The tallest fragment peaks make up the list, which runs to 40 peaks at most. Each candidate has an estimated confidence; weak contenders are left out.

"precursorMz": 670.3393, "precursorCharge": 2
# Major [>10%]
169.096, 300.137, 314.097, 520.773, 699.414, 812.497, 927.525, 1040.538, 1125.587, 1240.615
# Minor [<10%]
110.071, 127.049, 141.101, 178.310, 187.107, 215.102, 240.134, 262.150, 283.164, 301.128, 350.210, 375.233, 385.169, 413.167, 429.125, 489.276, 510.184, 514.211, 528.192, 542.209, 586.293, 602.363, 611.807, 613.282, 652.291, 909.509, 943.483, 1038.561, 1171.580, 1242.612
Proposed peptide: PAMPSFSFGAVTK (moderate)
Observed mass: 1338.664 Da
Marked peaks: 141.10 a2, 169.10 b2, 300.14 b3, 520.77 y10++, 586.29 y11++, 613.28 b6-H2O, 943.48 y9, 1040.54 y10, 1171.58 y11, 1242.61 y12

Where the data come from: Organisms in this study: Yarrowia lipolytica and Rhodotorula toruloides. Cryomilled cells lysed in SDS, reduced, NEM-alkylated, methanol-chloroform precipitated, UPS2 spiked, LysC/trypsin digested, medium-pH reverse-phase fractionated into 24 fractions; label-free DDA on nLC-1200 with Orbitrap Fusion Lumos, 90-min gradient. Experimental condition: strain: IFO0880; material: cells; method: label-free data-dependent acquisition, Orbitrap Fusion Lumos. The proteins underwent trypsin digestion. The data were collected using HCD fragmentation.